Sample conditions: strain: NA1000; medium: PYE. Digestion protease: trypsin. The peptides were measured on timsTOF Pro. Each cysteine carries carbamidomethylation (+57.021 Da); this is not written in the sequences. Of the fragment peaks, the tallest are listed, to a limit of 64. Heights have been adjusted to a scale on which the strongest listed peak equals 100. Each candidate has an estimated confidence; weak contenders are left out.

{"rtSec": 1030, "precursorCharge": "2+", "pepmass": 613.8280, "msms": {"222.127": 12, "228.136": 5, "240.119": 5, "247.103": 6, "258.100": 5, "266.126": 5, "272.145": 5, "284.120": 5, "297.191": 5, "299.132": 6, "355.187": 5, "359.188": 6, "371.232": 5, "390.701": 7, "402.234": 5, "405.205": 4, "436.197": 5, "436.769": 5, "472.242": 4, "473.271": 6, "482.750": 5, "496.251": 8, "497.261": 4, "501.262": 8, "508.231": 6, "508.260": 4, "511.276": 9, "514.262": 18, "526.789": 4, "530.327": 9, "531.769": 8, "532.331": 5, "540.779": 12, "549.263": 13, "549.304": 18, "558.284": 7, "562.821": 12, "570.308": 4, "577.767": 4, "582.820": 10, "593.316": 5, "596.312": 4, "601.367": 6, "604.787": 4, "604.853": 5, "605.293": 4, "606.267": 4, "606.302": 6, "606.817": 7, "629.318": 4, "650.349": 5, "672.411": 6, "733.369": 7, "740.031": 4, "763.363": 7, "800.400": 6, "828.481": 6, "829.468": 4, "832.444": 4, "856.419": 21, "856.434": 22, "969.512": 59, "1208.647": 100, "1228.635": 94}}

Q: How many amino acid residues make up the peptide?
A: 10 residues long.

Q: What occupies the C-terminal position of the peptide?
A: That is lysine (K).

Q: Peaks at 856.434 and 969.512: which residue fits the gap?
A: Between the peaks lies a gap of 113.078, matching leucine or isoleucine (L/I), for which the residue mass is 113.084.

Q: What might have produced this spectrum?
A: EKLGWVHETK
Confidence: 0.99

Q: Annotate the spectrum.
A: 359.188 y3-H2O, 371.232 b3, 496.251 y4-H2O, 514.262 y4, 531.769 b9-H2O++, 540.779 b9++, 549.304 y9++, 596.312 b5-H2O, 832.444 b7-H2O, 856.434 y7, 969.512 y8